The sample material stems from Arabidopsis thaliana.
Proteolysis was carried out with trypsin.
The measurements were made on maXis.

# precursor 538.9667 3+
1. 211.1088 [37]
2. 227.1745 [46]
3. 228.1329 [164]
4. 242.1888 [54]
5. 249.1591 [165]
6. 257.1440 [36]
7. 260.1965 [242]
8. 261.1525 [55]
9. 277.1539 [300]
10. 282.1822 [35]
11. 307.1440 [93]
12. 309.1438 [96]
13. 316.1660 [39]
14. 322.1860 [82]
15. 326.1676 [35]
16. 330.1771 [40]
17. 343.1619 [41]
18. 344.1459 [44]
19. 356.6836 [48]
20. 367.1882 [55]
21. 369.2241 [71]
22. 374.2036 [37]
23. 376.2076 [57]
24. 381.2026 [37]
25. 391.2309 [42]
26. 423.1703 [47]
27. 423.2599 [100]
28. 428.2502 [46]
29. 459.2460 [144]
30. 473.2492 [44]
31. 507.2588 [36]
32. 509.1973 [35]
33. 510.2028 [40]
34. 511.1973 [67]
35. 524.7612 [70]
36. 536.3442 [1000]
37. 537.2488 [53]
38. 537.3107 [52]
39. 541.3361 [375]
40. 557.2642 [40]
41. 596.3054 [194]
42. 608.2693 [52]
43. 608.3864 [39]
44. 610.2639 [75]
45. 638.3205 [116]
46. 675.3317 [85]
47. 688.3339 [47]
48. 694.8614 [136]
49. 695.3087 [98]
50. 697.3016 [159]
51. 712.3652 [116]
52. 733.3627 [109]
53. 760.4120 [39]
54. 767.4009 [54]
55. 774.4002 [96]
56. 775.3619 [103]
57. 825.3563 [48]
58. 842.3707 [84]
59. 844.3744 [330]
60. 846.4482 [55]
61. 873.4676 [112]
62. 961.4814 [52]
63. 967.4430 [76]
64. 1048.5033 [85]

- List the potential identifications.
    LIINISDIHHHFR, probability 99%

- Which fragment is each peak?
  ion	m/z
y4	596.3054
y3	459.2460
y11^2	694.8614
y10^2	638.3205
y5	733.3627
y8	1048.5033
y2	322.1860
y8^2	524.7612
y5^2	367.1882
y6	846.4482
y7	961.4814
b2	227.1745